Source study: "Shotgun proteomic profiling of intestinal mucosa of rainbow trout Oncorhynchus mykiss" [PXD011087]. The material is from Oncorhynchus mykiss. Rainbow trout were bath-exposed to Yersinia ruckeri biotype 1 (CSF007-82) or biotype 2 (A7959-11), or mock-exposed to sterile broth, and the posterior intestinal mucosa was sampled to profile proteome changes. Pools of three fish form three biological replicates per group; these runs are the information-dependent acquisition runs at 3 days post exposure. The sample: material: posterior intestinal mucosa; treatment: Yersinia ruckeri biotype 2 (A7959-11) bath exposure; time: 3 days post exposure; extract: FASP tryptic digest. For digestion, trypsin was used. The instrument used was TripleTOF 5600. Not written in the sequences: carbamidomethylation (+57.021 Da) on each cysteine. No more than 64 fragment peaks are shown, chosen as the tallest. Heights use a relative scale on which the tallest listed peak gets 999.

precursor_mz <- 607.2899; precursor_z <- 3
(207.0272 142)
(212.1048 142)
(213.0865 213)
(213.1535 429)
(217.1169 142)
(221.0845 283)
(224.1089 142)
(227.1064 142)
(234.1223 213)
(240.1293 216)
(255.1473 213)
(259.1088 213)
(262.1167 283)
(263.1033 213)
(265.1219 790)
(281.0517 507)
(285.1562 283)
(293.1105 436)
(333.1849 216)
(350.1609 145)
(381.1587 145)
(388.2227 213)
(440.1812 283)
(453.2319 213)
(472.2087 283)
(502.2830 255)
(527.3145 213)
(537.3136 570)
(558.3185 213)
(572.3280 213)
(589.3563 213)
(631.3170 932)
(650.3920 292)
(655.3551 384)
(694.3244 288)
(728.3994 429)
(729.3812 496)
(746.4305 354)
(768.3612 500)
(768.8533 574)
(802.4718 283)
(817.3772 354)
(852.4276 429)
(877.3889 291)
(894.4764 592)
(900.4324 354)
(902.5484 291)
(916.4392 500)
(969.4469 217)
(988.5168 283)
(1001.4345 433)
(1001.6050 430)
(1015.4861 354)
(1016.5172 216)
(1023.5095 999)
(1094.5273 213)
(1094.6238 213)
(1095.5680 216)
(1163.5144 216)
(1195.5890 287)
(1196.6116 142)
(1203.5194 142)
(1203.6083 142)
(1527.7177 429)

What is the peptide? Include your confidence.
1. YEFNATAEDELSFRK, confident, 99%

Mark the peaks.
537.3136: y4 | 650.3920: y5 | 894.4764: y7 | 1023.5095: y8 | 1094.5273: y9 | 1195.5890: y10 | 1527.7177: y13 | 293.1105: b2 | 440.1812: b3 | 265.1219: a2

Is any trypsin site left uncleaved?
The sequence shows 1: after R14.

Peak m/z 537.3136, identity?
m/z 537.3136 is due to y4, that is, the last 4 residues (SFRK), charge 1+.

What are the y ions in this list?
y4, y5, y7, y8, y9, y10 and y13.

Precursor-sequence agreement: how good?
Calc. m/z 607.2881, error +3.0 ppm.